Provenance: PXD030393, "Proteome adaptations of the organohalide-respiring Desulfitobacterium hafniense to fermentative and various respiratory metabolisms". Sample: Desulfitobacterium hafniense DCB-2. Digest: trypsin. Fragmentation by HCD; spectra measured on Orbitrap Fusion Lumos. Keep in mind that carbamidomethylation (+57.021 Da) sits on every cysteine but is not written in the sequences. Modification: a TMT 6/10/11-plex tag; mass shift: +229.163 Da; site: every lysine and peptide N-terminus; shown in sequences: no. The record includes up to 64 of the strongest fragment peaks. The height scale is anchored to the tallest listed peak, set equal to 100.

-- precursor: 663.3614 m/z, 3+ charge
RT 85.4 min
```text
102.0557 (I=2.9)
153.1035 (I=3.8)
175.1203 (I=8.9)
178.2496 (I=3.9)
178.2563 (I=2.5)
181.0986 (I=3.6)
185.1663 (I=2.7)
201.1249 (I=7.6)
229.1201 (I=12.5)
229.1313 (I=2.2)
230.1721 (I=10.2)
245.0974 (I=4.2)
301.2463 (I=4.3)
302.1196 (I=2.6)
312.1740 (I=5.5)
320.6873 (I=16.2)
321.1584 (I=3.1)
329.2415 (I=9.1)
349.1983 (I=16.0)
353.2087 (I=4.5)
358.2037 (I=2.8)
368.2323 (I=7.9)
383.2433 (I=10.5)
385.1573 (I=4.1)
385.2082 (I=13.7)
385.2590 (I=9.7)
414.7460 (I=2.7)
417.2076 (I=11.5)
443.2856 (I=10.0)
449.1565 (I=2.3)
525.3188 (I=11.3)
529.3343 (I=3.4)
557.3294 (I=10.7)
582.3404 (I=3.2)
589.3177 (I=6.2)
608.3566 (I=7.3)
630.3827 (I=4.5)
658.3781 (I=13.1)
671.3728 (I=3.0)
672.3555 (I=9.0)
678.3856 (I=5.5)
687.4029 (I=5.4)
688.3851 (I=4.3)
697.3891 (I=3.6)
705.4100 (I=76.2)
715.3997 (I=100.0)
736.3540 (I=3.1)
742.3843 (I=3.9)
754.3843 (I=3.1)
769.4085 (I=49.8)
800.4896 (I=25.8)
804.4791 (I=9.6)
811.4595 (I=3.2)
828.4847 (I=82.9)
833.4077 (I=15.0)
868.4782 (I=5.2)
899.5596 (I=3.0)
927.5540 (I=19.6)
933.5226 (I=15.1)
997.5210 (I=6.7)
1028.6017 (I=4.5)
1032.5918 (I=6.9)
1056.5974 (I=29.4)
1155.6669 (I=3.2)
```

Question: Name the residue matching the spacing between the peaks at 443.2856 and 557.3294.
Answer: Observed difference: 114.0438. Matching residue: asparagine (N). Residue mass: 114.0429.

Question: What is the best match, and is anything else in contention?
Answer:
1. VNNTGLVEVPM(ox)GM(ox)PLR	99%

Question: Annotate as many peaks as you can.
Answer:
* 102.0557 = imm(E)
* 175.1203 = y1
* 201.1249 = int. VE-CO
* 229.1201 = int. VE
* 230.1721 = tag ion
* 245.0974 = int. PM(ox)
* 301.2463 = a1
* 302.1196 = int. PM(ox)G
* 329.2415 = b1
* 368.2323 = y3-NH3
* 385.2082 = y7-CH4SO++
* 385.2590 = y3
* 417.2076 = y7++
* 443.2856 = b2
* 449.1565 = int. PM(ox)GM(ox)
* 525.3188 = y5-CH4SO
* 529.3343 = a3
* 557.3294 = b3
* 589.3177 = y5
* 630.3827 = a4
* 658.3781 = b4
* 672.3555 = y6-CH4SO
* 687.4029 = a5
* 697.3891 = b5-H2O
* 715.3997 = b5
* 736.3540 = y6
* 769.4085 = y7-CH4SO
* 800.4896 = a6
* 811.4595 = b6-NH3
* 828.4847 = b6
* 833.4077 = y7
* 868.4782 = y8-CH4SO
* 899.5596 = a7
* 927.5540 = b7
* 997.5210 = y9-CH4SO
* 1028.6017 = a8
* 1056.5974 = b8
* 1155.6669 = b9

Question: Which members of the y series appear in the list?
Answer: y1, y3, y5, y6 and y7.